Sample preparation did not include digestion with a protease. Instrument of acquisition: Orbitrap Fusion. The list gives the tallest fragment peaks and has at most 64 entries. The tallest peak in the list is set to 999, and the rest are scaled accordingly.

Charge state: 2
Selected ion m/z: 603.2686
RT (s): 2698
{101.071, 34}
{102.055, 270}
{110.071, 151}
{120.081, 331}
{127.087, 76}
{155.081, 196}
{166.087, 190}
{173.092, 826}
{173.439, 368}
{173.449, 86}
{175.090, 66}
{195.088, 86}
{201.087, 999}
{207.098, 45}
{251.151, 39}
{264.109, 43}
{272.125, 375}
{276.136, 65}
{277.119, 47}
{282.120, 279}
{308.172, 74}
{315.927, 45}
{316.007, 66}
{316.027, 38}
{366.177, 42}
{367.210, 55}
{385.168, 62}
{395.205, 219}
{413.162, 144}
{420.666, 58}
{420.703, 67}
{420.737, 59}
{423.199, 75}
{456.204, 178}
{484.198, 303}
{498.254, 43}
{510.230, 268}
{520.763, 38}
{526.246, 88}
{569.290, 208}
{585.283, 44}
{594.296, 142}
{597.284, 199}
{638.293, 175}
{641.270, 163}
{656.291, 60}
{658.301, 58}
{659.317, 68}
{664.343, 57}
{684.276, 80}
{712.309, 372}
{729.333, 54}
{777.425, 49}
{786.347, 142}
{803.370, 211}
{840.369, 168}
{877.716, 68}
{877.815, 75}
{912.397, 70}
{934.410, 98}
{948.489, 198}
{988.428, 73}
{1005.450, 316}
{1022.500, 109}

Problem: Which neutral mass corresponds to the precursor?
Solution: (m/z − 1.00728) × 2 = 1204.523 Da.

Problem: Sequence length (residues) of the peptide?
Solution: A total of 11 residues.

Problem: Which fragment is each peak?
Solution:
166.09: y1 +F
659.32: y5
803.37: y7 +SG
934.41: y8 +M
1005.45: y9 +A
201.09: b2 +AE
272.13: b3 +A
684.28: b7
912.40: b9 +ID
276.14: y2-H2O
277.12: y2-NH3
786.35: y7-NH3
988.43: y9-NH3
173.09: a2
195.09: internal GH
251.15: internal HI
264.11: internal SGH-H2O
282.12: internal SGH
308.17: internal GHI
366.18: internal HID
395.21: internal SGHI
413.16: internal MSGH
423.20: internal GHID
101.07: imm. Q
102.06: imm. E
110.07: imm. H
120.08: imm. F

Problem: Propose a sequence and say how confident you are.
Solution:
* AEAMSGHIDQF, 99%

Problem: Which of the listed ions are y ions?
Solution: y1, y5, y7, y8 and y9.

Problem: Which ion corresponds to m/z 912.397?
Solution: The ion at m/z 912.397 is b9, corresponding to the first 9 residues (AEAMSGHID), charge 1+.

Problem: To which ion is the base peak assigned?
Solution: The peak at m/z 201.087 comes from b2, that is, the first 2 residues (AE), charge 1+.

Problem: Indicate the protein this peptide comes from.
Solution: Cytoskeleton-associated protein 5 (CKAP5, Q14008), residues 1574 to 1584.